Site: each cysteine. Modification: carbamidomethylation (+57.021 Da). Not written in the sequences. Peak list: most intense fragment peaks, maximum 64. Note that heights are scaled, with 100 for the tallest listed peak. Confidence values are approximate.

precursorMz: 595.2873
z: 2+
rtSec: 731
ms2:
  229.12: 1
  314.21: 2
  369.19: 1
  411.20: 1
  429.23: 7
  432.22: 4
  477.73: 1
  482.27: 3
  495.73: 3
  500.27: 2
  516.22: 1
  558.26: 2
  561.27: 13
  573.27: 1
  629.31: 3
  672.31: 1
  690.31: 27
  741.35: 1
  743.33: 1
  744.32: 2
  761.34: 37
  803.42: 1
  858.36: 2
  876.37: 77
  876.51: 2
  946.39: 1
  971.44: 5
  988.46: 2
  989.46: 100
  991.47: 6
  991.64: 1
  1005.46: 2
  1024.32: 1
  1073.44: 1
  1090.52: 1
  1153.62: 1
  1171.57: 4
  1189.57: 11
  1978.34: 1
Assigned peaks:
314.21: b3
429.23: b4
432.22: y4
500.27: b5
561.27: y5
629.31: b6
690.31: y6
743.33: y7-H2O
744.32: y7-NH3
761.34: y7
858.36: y8-H2O
876.37: y8
971.44: y9-H2O
989.46: y9
1189.57: precursor
Putative peptide: TVIDAEEGEAR
Posterior probability: 0.99
PTMs: none
Monoisotopic mass: 1188.5622 Da
Matched intensity: 88%
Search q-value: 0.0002
Precursor neutral mass: 1188.560 Da

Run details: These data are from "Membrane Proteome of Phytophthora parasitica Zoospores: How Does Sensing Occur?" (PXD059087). organism=Phytophthora nicotianae. Conditions of this sample: material: zoospore flagella membrane fraction; time: zoospore stage; medium: V8 liquid medium, then 2% water agar for 7 days, zoospores released in water; extract: membrane-enriched (Mem-PER), SDS-PAGE gel band in-gel tryptic digest. Digestion enzyme: trypsin. The measurements were made on timsTOF Pro.